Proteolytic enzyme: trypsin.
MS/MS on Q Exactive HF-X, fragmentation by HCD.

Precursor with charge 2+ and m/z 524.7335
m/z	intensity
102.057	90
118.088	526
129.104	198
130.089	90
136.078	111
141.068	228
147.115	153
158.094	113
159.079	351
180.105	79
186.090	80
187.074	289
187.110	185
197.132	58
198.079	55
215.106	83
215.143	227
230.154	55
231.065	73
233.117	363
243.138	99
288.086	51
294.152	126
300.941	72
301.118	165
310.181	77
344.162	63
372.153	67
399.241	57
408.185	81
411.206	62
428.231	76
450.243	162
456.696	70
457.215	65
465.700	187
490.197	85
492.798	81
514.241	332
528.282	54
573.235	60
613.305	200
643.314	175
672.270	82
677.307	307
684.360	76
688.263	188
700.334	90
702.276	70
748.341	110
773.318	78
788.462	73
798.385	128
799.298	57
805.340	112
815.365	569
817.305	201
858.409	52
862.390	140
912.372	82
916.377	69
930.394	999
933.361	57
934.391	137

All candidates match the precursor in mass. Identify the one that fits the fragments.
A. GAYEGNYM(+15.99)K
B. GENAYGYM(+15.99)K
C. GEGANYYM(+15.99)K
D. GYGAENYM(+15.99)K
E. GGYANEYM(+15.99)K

Final answer: B, GENAYGYM(+15.99)K. Matches (b and y ions) = 3 for A, 10 for B, 6 for C, 3 for D and 4 for E.

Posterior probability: 99%
Peaks accounted for: 102.057 = E immonium, 129.104 = y1-H2O, 130.089 = y1-NH3, 136.078 = Y immonium, 147.115 = y1, 159.079 = a2, 187.074 = b2, 230.154 = y2-CH4SO, 294.152 = y2, 301.118 = b3, 344.162 = a4, 372.153 = b4, 450.243 = y4-CH4SO, 457.215 = y3, 514.241 = y4, 613.305 = y5-CH4SO, 677.307 = y5, 748.341 = y6, 798.385 = y7-CH4SO, 862.390 = y7